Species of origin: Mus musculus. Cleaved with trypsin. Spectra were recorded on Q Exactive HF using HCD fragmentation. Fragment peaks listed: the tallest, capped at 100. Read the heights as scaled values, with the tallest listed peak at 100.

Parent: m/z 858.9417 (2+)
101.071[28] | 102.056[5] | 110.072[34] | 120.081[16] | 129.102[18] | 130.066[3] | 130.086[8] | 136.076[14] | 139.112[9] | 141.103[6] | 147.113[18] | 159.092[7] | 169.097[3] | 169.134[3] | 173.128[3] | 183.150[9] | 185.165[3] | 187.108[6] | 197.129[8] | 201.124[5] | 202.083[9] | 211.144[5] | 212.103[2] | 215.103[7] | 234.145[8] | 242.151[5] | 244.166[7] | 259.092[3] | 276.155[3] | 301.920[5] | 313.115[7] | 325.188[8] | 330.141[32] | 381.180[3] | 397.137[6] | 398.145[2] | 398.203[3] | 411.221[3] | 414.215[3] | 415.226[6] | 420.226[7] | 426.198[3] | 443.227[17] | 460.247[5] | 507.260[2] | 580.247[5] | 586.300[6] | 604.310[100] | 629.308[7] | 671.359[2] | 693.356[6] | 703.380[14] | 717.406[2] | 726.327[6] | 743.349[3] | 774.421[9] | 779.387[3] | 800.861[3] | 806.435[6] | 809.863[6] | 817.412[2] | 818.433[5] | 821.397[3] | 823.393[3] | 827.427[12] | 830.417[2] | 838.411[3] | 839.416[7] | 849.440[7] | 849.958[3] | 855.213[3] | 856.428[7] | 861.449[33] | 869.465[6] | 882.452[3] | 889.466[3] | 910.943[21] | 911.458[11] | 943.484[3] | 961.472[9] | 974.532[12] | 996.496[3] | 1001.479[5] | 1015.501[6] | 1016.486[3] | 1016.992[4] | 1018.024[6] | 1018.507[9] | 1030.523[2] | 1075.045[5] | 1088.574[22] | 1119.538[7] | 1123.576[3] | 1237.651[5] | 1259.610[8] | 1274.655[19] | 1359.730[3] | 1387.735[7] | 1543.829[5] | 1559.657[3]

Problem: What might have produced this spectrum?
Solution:
#1 SNQLWNISAVPSWSK	0.99

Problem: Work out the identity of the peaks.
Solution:
  101.07 imm. Q
  129.10 y1-H2O
  130.09 y1-NH3
  147.11 y1
  159.09 imm. W
  169.13 int. VP-CO
  173.13 int. IS-CO
  197.13 int. VP
  201.12 int. IS
  202.08 b2
  234.15 y2
  242.15 int. QL
  313.12 b3-NH3
  330.14 b3
  414.22 int. LWN
  420.23 y3
  426.20 b4-NH3
  443.23 b4
  507.26 y4
  586.30 y5-H2O
  604.31 y5
  629.31 b5
  703.38 y6
  726.33 b6-NH3
  743.35 b6
  774.42 y7
  839.42 b7-NH3
  856.43 b7
  861.45 y8
  974.53 y9
  996.50 b9-H2O
  1088.57 y10
  1274.66 y11
  1387.74 y12

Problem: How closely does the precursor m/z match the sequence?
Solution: The error is +3.3 ppm, given a calculated m/z of 858.9388.

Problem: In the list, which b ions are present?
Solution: b2, b3, b4, b5, b6 and b7.